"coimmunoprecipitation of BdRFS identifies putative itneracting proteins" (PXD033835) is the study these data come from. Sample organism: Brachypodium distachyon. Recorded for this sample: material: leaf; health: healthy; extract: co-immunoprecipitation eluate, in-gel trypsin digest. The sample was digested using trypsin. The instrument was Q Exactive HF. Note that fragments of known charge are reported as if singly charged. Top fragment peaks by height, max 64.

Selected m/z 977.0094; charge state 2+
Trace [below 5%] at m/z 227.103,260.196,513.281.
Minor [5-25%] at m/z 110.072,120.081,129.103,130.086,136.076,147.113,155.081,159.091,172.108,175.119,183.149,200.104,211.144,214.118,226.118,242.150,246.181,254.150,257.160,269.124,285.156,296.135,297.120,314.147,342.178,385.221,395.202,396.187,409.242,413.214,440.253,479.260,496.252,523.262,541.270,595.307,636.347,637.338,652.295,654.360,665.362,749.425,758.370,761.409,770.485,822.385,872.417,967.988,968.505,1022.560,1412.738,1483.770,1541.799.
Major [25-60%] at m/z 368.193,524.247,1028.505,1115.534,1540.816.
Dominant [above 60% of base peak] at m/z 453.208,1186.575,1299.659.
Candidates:
#1 QAGGVGAIIASGVNYGEYVK	99%
PTMs: none
Calculated monoisotopic mass: 1952.0003 Da
Precursor mass error: +2.0 ppm
Cleavages seen: 15 of 19
From protein: Subtilisin-like protease (BRADI_2g51440v3, A0A0Q3N0I0)
Annotation:
- y1-H2O, 129.103
- y1-NH3, 130.086
- immonium Y, 136.076
- y1, 147.113
- a2, 172.108
- b2, 200.104
- int(VN), 214.118
- int(GAI), 242.150
- y2, 246.181
- int(AGGV), 285.156
- b4-H2O, 296.135
- b4-NH3, 297.120
- b4, 314.147
- a5, 385.221
- b5-H2O, 395.202
- b5-NH3, 396.187
- y3, 409.242
- b5, 413.214
- b6-NH3, 453.208
- a7, 513.281
- b7-H2O, 523.262
- b7-NH3, 524.247
- b7, 541.270
- y5, 595.307
- b8-H2O, 636.347
- b8-NH3, 637.338
- b8, 654.360
- b9-H2O, 749.425
- y6, 758.370
- y7, 872.417
- prec-H2O^2+, 967.988
- prec-NH3^2+, 968.505
- y9, 1028.505
- y10, 1115.534
- y11, 1186.575
- y12, 1299.659
- y13, 1412.738
- y14, 1483.770
- y15, 1540.816